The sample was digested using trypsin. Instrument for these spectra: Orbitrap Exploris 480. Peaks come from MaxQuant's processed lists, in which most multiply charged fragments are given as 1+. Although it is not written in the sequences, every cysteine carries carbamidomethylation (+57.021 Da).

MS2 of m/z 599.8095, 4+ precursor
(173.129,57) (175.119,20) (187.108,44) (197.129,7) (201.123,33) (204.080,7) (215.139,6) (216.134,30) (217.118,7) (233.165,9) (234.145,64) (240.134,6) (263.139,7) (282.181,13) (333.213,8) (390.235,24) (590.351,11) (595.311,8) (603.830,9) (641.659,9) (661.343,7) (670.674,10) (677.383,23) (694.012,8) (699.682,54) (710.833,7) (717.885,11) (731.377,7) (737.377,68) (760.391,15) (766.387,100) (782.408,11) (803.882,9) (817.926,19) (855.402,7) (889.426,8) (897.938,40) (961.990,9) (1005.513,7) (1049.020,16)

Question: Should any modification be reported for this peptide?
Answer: No reportable modification.

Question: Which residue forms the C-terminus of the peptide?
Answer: Lysine (K)

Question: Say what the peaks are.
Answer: 234.145 is y2 | 333.213 is y3 | 390.235 is y4 | 590.351 is y6 | 677.383 is y7 | 603.830 is y11++ | 661.343 is y12++ | 717.885 is y13++ | 782.408 is y14++ | 817.926 is y15++ | 897.938 is y16++ | 961.990 is y17++ | 641.659 is y17+++ | 1005.513 is y18++ | 670.674 is y18+++ | 1049.020 is y19++ | 699.682 is y19+++ | 737.377 is y20+++ | 766.387 is y21+++ | 187.108 is b2 | 803.882 is b14++ | 216.134 is y2-H2O | 217.118 is y2-NH3 | 889.426 is y16-NH3++ | 282.181 is b3-H2O | 595.311 is p-H2O++++ | 173.129 is int(SL-CO) | 201.123 is int(SL)

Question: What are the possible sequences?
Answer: VSLSSKCAEIDREMISSLGVSK (confidence 0.99)

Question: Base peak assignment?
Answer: The ion at m/z 766.387 is y21+++, corresponding to the last 21 residues (SLSSKCAEIDREMISSLGVSK), charge 3+.

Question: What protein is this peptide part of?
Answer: DNA repair protein RAD50 (RAD50, Q92878), residues 127 to 148.

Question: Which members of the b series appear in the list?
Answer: b2 and b14.

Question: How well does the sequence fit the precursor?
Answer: m/z (calc) = 599.8095; error = +0.1 ppm.